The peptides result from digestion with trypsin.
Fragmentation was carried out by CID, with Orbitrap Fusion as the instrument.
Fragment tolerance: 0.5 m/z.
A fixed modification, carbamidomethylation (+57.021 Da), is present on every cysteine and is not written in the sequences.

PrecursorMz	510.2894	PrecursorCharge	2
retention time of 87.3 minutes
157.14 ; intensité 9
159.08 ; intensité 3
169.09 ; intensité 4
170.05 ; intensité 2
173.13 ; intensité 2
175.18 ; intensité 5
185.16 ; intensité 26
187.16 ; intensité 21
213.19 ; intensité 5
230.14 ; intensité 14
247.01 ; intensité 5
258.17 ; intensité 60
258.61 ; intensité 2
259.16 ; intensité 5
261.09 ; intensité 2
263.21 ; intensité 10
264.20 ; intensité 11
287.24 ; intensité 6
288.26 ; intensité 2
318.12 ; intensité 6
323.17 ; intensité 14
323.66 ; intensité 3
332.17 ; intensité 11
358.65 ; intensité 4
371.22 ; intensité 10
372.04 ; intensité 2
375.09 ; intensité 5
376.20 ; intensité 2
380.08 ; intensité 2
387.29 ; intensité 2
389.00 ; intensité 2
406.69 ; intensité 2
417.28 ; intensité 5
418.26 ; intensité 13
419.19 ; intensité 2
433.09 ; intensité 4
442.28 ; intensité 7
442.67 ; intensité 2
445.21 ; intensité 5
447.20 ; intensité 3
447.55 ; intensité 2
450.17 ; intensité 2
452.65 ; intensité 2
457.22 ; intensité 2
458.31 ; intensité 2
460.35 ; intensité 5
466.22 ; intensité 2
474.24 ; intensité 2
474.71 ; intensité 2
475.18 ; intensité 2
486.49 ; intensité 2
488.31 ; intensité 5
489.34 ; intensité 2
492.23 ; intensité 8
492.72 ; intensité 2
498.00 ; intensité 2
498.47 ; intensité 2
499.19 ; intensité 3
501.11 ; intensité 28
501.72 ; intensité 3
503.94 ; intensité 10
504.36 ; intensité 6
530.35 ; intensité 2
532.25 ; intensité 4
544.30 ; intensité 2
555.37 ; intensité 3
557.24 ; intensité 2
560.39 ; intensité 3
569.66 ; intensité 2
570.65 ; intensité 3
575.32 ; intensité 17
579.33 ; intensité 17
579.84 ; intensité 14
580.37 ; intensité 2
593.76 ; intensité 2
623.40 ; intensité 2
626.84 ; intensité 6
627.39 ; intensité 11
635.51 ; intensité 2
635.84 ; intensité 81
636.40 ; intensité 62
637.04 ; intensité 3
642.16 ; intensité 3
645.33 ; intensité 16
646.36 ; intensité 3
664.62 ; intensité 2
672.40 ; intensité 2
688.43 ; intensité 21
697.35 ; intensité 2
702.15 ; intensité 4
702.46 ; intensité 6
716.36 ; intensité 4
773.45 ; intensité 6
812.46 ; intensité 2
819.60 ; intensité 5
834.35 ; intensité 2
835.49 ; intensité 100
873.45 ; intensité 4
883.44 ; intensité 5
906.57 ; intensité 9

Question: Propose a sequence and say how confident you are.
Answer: IAFIDAIEK 0.99

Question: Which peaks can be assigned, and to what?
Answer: 460.35 [y4], 575.32 [y5], 688.43 [y6], 835.49 [y7], 418.26 [y7 2+], 906.57 [y8], 185.16 [b2], 332.17 [b3], 445.21 [b4], 560.39 [b5], 873.45 [b8], 258.17 [y2-H2O], 371.22 [y3-H2O], 442.28 [y4-H2O], 157.14 [a2], 417.28 [a4], 372.04 [y3-H2O isotope]

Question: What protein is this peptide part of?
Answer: Protein C10 (AB1Y20_004519, A0AB34IWZ9), residues 245 to 253.

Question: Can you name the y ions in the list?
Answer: y4, y5, y6, y7 and y8.

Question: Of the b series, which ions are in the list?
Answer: b2, b3, b4, b5 and b8.

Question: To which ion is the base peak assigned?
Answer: Peak at m/z 835.49, assigned y7: the last 7 residues (FIDAIEK), charge 1+.